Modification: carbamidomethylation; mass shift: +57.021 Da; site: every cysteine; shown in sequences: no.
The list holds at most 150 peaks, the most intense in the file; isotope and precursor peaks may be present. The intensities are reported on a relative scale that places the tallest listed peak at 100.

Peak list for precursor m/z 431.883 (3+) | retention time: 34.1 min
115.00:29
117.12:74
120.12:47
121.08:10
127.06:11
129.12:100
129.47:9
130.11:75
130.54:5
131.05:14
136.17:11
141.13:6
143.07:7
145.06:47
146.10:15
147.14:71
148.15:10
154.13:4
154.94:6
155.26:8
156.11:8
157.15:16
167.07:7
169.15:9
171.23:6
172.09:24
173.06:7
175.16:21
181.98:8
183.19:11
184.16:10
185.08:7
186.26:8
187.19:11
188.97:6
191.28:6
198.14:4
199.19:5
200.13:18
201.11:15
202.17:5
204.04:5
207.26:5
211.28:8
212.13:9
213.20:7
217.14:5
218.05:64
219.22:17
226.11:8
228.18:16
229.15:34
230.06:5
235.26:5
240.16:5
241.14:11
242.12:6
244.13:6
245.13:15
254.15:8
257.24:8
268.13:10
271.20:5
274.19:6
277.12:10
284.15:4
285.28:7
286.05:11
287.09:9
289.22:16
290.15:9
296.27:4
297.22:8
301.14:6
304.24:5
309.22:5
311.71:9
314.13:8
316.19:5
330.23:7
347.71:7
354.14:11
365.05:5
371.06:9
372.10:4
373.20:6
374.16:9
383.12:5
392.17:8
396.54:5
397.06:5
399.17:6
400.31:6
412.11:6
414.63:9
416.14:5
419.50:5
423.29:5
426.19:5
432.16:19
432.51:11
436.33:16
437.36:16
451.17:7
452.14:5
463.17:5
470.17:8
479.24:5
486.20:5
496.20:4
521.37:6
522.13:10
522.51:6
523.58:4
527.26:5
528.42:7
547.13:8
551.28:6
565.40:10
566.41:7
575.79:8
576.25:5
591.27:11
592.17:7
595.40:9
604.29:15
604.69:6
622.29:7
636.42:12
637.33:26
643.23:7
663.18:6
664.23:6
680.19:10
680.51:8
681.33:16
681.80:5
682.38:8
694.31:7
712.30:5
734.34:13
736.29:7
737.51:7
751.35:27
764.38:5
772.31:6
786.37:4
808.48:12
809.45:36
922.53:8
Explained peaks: 147.14 [y1]; 218.05 [y2]; 289.22 [y3]; 436.33 [y4]; 808.48 [y7]; 604.29 [y12 2+]; 145.06 [b2]; 373.20 [b5]; 486.20 [b6]; 129.12 [y1-H2O]; 200.13 [y2-H2O]; 127.06 [b2-H2O]; 241.14 [b4-H2O]; 117.12 [a2]; 565.40 [y5 or b12-H2O 2+]; 120.12 [Imm-F]
Call: SGGGNIKDEFAAK, confident
Modifications: none
Calculated mass: 1292.6361 Da
Matched intensity: 30%
Bonds covered: 8 of 12
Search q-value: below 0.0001
Protein match: Peptidyl-prolyl cis-trans isomerase (AB1Y20_010968, A0AB34ILJ8)
Protein positions: 91-103
Neutral mass: 1292.627 Da
Stretches of unproven order: G3-N5, K7-E9

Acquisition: Species of origin: Prymnesium parvum. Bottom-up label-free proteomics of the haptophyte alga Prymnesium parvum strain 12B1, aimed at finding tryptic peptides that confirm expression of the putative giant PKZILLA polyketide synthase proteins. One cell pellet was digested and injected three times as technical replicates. Sample details: strain: 12B1; material: lyophilized cell pellet; extract: tryptic peptides (urea/SDS lysate). Proteolysis: trypsin. Measured on Orbitrap Fusion (HCD). MS2 resolution: low (0.5 m/z tolerance).